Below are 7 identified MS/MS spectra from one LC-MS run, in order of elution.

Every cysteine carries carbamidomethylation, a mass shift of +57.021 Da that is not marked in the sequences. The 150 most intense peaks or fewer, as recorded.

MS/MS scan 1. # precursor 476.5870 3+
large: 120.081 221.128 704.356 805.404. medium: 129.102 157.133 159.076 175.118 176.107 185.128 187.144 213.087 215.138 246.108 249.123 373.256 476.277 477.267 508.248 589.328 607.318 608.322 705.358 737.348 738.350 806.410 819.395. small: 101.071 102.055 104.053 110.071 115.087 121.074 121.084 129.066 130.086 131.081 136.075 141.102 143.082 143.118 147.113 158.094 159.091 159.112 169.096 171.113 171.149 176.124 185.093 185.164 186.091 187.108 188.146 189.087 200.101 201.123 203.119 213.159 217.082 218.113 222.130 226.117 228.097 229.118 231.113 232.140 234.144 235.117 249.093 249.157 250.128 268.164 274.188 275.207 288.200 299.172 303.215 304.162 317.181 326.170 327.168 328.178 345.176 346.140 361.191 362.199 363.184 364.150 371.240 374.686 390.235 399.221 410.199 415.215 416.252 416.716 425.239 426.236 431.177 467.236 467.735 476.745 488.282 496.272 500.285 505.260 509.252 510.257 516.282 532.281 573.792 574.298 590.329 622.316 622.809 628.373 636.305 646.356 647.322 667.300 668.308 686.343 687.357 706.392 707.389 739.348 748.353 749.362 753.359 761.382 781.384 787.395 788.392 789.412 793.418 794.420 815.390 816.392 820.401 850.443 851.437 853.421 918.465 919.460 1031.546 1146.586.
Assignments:
y1: 175.118
y2: 303.215
y4: 532.281
y5: 647.322
y6: 748.353
y6++: 374.686
y7: 819.395
y7++: 410.199
y8: 918.465
y9: 1031.546
y9++: 516.282
y10: 1146.586
y10++: 573.792
y11++: 622.316
y11+++: 415.215
b2: 185.128
y1-NH3: 158.094
a2: 157.133
y1 isotope: 176.124
y6 isotope: 749.362
y7 isotope: 820.401
Likeliest peptide: IAPDLVATDNDKR [highly likely]
Modified residues: none
Bonds covered: 10 of 12
Order not fixed by the main ion series: I1-A2, N10-D11
Probably mixed in: TGSVVFEGR/2 at m/z 476.24, with b2 159.076, y2 232.140, b3 246.108, b4 345.176, y4 508.248, y5 607.318, y7 793.418, y8 850.443

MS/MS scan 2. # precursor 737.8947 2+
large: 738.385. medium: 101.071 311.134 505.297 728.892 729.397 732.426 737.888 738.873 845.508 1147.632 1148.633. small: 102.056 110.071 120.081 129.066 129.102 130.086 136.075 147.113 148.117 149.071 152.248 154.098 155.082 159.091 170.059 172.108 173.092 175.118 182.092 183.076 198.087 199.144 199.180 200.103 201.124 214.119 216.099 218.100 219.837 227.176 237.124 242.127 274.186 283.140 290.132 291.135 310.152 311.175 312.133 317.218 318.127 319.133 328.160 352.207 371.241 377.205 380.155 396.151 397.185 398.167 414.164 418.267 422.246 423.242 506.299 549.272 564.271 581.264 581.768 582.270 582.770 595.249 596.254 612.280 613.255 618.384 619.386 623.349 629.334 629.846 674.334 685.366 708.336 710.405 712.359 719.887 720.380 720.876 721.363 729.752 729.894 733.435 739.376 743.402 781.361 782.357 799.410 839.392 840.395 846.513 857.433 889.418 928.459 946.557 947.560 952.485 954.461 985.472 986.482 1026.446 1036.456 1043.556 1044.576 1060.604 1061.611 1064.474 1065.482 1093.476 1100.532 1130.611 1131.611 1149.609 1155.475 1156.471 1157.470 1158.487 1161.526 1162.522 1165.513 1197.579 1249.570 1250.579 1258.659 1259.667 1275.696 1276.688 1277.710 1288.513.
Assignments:
y1: 147.113
y3: 317.218
y4: 418.267
y5: 505.297
y6: 618.384
y7: 732.426
y8: 845.508
y9: 946.557
y10: 1060.604
y11: 1147.632
y12: 1275.696
b2: 200.103
b3: 328.160
y1-H2O: 129.102
y1-NH3: 130.086
y11-NH3: 1130.611
y12-NH3: 1258.659
b2-H2O: 182.092
b2-NH3: 183.076
b3-H2O: 310.152
b3-NH3: 311.134
b4-H2O: 397.185
b4-NH3: 398.167
b6-H2O: 612.280
b6-NH3: 613.255
b8-H2O: 839.392
b9-H2O: 952.485
b12-H2O: 1197.579
a1: 101.071
a2: 172.108
p-H2O++: 728.892
internal QS-H2O: 198.087
internal IS: 201.124
internal QS: 216.099
y1 isotope: 148.117
y5 isotope: 506.299
y6 isotope: 619.386
p-H2O++ isotope: 729.397
p-H2O++ 2nd isotope: 729.894
y7 isotope: 733.435
y8 isotope: 846.513
y9 isotope: 947.560
y10 isotope: 1061.611
y11-NH3 isotope: 1131.611
y11 isotope: 1148.633
y12-NH3 isotope: 1259.667
Likeliest peptide: QAQSNTLNISTGIK [almost certain]
Modified residues: none
Bonds covered: 11 of 13
Order not fixed by the main ion series: Q1-A2, G12-I13

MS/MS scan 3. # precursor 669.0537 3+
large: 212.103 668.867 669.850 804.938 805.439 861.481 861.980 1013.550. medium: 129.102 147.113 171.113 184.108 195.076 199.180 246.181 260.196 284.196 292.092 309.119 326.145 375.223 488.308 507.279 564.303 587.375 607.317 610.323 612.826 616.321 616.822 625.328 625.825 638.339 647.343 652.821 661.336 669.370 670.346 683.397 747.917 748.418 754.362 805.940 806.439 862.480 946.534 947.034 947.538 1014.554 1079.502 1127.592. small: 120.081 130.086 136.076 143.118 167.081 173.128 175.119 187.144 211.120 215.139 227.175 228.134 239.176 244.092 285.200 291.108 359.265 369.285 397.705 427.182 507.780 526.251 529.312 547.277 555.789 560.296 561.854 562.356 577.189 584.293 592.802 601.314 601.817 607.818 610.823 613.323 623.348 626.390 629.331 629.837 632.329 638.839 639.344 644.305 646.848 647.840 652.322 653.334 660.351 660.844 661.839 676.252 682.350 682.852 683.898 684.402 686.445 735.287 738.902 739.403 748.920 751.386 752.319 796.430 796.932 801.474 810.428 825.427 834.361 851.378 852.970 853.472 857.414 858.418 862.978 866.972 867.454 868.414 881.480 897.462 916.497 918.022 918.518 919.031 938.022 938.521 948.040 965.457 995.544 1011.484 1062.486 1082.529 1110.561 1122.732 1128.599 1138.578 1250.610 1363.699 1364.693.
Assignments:
y1: 147.113
y2: 246.181
y3: 359.265
y11++: 561.854
y13++: 683.397
y14++: 747.917
y15++: 804.938
y16++: 861.481
y17++: 918.022
y18++: 946.534
b2: 171.113
b3: 284.196
b12++: 646.848
y1-H2O: 129.102
y1-NH3: 130.086
y15-NH3++: 796.430
y16-NH3++: 852.970
y18-NH3++: 938.022
b12-NH3++: 638.339
a2: 143.118
b3 isotope: 285.200
y11++ isotope: 562.356
b12-NH3++ isotope: 638.839
b12-NH3++ 2nd isotope: 639.344
y13++ isotope: 683.898
y13++ 2nd isotope: 684.402
y14++ isotope: 748.418
y14++ 2nd isotope: 748.920
y15-NH3++ isotope: 796.932
y15++ isotope: 805.439
y15++ 2nd isotope: 805.940
y15++ 3rd isotope: 806.439
y16-NH3++ isotope: 853.472
y16++ isotope: 861.980
y16++ 2nd isotope: 862.480
y16++ 3rd isotope: 862.978
y17++ isotope: 918.518
y18-NH3++ isotope: 938.521
y18++ isotope: 947.034
y18++ 2nd isotope: 947.538
y18++ 3rd isotope: 948.040
Likeliest peptide: LGIINENEPVRGTGPVLVK [almost certain]
Modified residues: none
Bonds covered: 11 of 18
Order not fixed by the main ion series: N7-E8, P9-G12, T13-V16
Probably mixed in: NPNPDDVVIDIK/2 at m/z 669.85, with b2 212.103, y2 260.196, b3 326.145, y3 375.223, y4 488.308, y5 587.375, y6 686.445, b7 752.319, y7 801.474, y8 916.497, y9 1013.550, b10 1079.502, y10 1127.592

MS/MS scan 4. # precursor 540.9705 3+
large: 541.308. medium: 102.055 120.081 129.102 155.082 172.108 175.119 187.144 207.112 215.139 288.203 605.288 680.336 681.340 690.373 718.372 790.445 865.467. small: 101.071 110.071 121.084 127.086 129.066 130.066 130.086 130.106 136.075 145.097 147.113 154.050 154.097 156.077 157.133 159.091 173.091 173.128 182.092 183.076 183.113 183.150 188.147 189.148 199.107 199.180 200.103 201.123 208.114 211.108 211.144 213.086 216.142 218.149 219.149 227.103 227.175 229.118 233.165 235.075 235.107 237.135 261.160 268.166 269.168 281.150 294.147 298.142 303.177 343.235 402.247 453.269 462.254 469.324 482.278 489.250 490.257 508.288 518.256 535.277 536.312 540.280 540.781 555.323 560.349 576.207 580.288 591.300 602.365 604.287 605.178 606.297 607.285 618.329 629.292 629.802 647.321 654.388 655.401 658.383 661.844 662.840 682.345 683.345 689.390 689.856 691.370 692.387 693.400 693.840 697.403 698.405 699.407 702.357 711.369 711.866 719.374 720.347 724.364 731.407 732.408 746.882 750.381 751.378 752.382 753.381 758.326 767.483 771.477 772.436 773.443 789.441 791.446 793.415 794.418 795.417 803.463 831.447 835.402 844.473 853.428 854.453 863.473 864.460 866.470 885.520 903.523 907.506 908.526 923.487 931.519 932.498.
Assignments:
y1: 147.113
y2: 218.149
y5: 518.256
y6: 605.288
y7: 718.372
y8: 831.447
y9: 932.498
b2: 237.135
b5: 560.349
b6: 689.390
b7: 790.445
b8: 903.523
y1-H2O: 129.102
y1-NH3: 130.086
y2-NH3: 201.123
y6-H2O++: 294.147
b7-H2O: 772.436
b8-H2O: 885.520
imm. E: 102.055
imm. H: 110.071
y1-H2O isotope: 130.106
y6 isotope: 606.297
y7 isotope: 719.374
b7-H2O isotope: 773.443
b7 isotope: 791.446
Likeliest peptide: VHPIIETLLSNGEAK [almost certain]
Modified residues: none
Bonds covered: 9 of 14
Order not fixed by the main ion series: V1-H2, P3-I5, N11-E13

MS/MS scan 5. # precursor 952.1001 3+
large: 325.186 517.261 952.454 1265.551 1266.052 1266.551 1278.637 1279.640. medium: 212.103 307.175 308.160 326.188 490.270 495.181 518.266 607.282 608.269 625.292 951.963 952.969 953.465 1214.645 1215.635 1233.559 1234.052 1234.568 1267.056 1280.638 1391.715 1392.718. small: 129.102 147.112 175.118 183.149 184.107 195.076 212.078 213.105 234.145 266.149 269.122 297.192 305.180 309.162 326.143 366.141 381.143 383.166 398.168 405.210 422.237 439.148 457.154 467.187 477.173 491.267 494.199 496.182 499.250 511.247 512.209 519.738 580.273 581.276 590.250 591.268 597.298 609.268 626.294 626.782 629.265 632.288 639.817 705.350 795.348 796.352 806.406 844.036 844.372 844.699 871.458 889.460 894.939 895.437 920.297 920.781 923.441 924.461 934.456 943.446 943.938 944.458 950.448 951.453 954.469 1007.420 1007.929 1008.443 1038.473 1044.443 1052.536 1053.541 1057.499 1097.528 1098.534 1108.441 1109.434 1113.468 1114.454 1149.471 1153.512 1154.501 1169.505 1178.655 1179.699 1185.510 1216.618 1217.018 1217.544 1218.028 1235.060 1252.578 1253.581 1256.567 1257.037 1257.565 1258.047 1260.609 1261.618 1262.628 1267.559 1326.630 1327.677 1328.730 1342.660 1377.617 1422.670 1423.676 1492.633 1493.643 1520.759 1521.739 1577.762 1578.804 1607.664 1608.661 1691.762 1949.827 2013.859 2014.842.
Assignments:
y1: 147.112
y2: 234.145
y3: 305.180
y5: 517.261
y6: 632.288
y7: 795.348
y8: 923.441
y9: 1038.473
y9++: 519.738
y10: 1153.512
y11: 1252.578
y11++: 626.782
y13: 1422.670
y18++: 1044.443
y21++: 1217.018
y22++: 1265.551
y22+++: 844.036
b2: 212.103
b3: 325.186
b4: 422.237
b20++: 1169.505
b21++: 1218.028
y1-H2O: 129.102
y5-H2O: 499.250
y22-CH4SO++: 1233.559
y22-H2O++: 1256.567
y22-NH3++: 1257.037
b2-NH3: 195.076
b3-H2O: 307.175
b3-NH3: 308.160
b4-NH3: 405.210
a2: 184.107
a3: 297.192
b2 isotope: 213.105
b3-NH3 isotope: 309.162
b3 isotope: 326.188
y5 isotope: 518.266
y7 isotope: 796.352
y22+++ isotope: 844.372
y22+++ 2nd isotope: 844.699
y22-CH4SO++ isotope: 1234.052
y11 isotope: 1253.581
y22++ isotope: 1266.052
y22++ 2nd isotope: 1266.551
y22++ 3rd isotope: 1267.056
y13 isotope: 1423.676
Likeliest peptide: NPIPPTM[+15.9949]WSYNDAVVDDKYDPDASK [almost certain]
Modified residues: oxidation on M7
Bonds covered: 16 of 24
Order not fixed by the main ion series: N1-P2, P5-M7, W8-D12, A13-V14
Probably mixed in: GGPNGELPEVFTNTPM[+15.9949]VK/2 at m/z 951.97, with b4 326.143, b5 383.166, y4 490.270, b6 512.209, b7 625.292, y7 806.406, b10 950.448, y9 1052.536, b11 1097.528, y11 1278.637, y12 1391.715, y13 1520.759

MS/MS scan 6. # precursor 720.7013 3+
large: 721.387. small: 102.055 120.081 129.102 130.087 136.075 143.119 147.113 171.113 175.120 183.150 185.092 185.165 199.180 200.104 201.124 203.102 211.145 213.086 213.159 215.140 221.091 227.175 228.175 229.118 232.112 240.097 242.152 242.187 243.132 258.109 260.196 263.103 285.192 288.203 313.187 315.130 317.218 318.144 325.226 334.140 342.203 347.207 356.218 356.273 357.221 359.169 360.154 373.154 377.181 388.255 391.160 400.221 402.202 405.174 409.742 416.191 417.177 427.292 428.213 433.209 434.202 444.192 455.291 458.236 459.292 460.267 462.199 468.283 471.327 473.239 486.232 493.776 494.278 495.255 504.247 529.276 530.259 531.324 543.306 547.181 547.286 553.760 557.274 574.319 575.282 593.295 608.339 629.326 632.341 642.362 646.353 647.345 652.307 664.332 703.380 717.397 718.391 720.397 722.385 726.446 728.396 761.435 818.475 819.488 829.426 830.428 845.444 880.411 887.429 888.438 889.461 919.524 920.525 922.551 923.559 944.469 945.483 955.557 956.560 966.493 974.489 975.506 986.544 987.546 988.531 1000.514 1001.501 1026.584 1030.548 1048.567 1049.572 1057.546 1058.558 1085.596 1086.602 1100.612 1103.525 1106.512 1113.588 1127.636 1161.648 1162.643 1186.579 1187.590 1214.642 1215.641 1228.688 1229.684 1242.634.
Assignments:
y1: 175.120
y3: 347.207
y5: 531.324
y6: 646.353
y7: 717.397
y8: 845.444
y9: 974.489
y10: 1103.525
b5: 629.326
b6: 728.396
b7: 829.426
b8: 944.469
b9: 1057.546
b9++: 529.276
b10: 1186.579
imm. E: 102.055
b9 isotope: 1058.558
b10 isotope: 1187.590
Likeliest peptide: RLETEVTDLEEQADALTAR [highly likely]
Modified residues: none
Bonds covered: 12 of 18
Order not fixed by the main ion series: R1-E5, A15-L16, T17-A18
Probably mixed in: GLM[+15.9949]AKPSGEIIETPIISNFK/3 at m/z 721.06, with y1 147.113, b2 171.113, y4 495.255, y5 608.339, y7 818.475, b9 887.429, y8 919.524, b10 1000.514, y9 1048.567, y10 1161.648, b12 1242.634

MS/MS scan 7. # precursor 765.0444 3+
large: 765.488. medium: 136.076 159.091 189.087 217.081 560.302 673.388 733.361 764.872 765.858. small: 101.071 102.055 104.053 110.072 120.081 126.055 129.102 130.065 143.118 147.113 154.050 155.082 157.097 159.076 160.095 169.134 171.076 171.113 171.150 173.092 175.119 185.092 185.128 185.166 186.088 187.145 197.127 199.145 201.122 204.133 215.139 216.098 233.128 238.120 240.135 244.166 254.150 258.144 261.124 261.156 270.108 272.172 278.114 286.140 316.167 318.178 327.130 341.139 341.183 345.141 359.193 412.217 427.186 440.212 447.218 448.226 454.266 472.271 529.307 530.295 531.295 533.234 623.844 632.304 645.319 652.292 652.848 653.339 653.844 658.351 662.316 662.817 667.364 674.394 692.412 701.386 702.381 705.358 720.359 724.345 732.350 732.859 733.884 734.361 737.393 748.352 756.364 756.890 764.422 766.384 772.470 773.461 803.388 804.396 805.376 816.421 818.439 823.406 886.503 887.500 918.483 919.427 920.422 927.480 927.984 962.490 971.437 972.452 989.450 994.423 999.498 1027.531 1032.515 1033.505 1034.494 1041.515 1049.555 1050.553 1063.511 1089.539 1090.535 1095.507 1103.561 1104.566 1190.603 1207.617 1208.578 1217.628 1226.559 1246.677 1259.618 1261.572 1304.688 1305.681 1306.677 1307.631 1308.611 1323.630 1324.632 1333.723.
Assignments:
y1: 147.113
y2: 204.133
y3: 318.178
y4: 447.218
y5: 560.302
y6: 673.388
y7: 772.470
y8: 886.503
y9: 1049.555
y11: 1207.617
y12: 1304.688
y12++: 652.848
b3: 258.144
b4: 359.193
b5: 472.271
b10: 989.450
y1-H2O: 129.102
y10-NH3: 1103.561
y11-NH3: 1190.603
b3-H2O: 240.135
b4-H2O: 341.183
b5-H2O: 454.266
b10-H2O: 971.437
b13-H2O: 1226.559
internal TPS: 286.140
internal PSAYN: 533.234
internal PSAYNV: 632.304
imm. E: 102.055
imm. Y: 136.076
y4 isotope: 448.226
y6 isotope: 674.394
y8 isotope: 887.500
y9 isotope: 1050.553
y10-NH3 isotope: 1104.566
y12 isotope: 1305.681
y12 2nd isotope: 1306.677
Likeliest peptide: GSITIDDEGTPSAYNVLIENGK [almost certain]
Modified residues: none
Bonds covered: 14 of 21
Order not fixed by the main ion series: G1-I3, D6-T10, S12-A13
Probably mixed in: VAQGLIYGENAAWIASDPAQSK/3 at m/z 763.72, with b2 171.113, y5 530.295, y6 645.319, y7 732.350, y8 803.388

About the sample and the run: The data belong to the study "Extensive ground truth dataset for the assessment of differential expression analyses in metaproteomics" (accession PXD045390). A ground-truth metaproteomics dataset built to benchmark statistical methods for differential protein abundance. Six microbes were grown in biological quadruplicate under one or two conditions (temperature, light, medium, or closely related strains) and their peptides were mixed at defined ratios into three background matrices (mouse feces, sterile corn root, gnotobiotic mouse feces), giving 13 mixes of different complexity in quadruplicate; pure cultures were also measured. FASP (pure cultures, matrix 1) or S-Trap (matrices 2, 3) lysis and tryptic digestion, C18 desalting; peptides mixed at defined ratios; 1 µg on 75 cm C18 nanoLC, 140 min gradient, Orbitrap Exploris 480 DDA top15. Proteolysis: trypsin. The measurements used Orbitrap Exploris 480 as the mass spectrometer and HCD for fragmentation.